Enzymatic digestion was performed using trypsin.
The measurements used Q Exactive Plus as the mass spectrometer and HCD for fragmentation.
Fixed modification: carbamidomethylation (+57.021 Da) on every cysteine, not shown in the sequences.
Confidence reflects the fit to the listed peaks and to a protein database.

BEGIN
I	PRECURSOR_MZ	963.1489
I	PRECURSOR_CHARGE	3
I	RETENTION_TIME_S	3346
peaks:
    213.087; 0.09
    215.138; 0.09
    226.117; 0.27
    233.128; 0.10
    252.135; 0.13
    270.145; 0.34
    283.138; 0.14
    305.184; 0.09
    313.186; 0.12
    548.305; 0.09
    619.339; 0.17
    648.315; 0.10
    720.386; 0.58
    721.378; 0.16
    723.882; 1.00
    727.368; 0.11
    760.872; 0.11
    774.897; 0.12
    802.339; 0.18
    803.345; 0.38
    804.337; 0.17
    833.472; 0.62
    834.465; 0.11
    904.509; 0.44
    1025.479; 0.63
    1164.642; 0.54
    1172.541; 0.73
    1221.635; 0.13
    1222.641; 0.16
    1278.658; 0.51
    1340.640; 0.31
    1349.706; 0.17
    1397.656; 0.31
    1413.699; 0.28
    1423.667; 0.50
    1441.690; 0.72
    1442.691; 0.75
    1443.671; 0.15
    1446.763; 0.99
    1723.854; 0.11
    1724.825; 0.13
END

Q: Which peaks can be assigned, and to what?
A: 723.882 y16++, 1446.763 y16, 1442.691 b14 13C, 1172.541 b11, 1441.690 b14, 1025.479 b10, 833.472 y9, 720.386 y8, 1164.642 y12, 1278.658 y14, 1423.667 b14-H2O, 904.509 y10, 270.145 PAT internal, 1340.640 b13, 1413.699 a14, 226.117 b3, 619.339 y7, 1349.706 y15, 1222.641 y13 13C, 283.138 PAGG internal, 1221.635 y13, 252.135 PAT-H2O internal, 760.872 b15-H2O++, 548.305 y6, 213.087 PD internal, 305.184 y3, 215.138 IT internal

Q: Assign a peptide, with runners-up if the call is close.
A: AGPDGAWRVDFPATPAGGPYAITAATASAK
Est. probability: 0.99
Other contenders: none found

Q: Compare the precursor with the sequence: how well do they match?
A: The calculated m/z equals 963.1506; accordingly, the error equals -1.8 ppm.

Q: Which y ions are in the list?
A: y3, y6, y7, y8, y9, y10, y12, y13, y14, y15 and y16.

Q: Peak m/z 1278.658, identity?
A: Ion y14 is the peak at m/z 1278.658: the last 14 residues (GGPYAITAATASAK), charge 1+.